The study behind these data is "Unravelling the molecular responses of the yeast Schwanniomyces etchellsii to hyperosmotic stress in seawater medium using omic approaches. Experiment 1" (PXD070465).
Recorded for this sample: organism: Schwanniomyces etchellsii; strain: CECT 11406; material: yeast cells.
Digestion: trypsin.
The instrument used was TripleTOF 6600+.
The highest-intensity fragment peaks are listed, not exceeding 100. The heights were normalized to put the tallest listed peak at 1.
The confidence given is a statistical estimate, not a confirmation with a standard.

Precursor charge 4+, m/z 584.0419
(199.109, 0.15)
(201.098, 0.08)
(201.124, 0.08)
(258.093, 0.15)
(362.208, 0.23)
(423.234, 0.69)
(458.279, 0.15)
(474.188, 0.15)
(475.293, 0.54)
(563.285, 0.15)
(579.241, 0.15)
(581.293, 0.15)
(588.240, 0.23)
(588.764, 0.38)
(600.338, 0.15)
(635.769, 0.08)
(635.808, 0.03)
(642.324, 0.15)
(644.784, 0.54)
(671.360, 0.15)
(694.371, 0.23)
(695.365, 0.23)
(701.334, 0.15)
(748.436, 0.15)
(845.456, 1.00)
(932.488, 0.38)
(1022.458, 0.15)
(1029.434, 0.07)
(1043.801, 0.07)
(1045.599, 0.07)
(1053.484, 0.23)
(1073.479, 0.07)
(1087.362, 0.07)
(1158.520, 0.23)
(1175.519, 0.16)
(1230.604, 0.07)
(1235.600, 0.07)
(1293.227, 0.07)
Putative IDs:
1) SKFSDHEESQILSPC(+57.02)ILGGTK	strong
Modified residues: carbamidomethylation on C15
Molecular formula: C100H161N27O35S
Calculated mass: 2332.1369 Da
Precursor error: +0.7 ppm
Cleavages seen: 6 of 20
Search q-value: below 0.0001
Measured neutral mass: 2332.138 Da
Interpreted peaks: {"362.208": "y(4)", "475.293": "y(5)", "845.456": "y(8)", "423.234": "y(8)++", "932.488": "y(9)", "1175.519": "b(10)", "588.240": "b(10)++", "644.784": "b(11)++", "701.334": "b(12)++", "199.109": "b(2)-NH3", "1029.434": "b(9)-H2O", "579.241": "b(10)-H2O++", "201.124": "int LS", "258.093": "int PC(+57.02)", "474.188": "int EESQ"}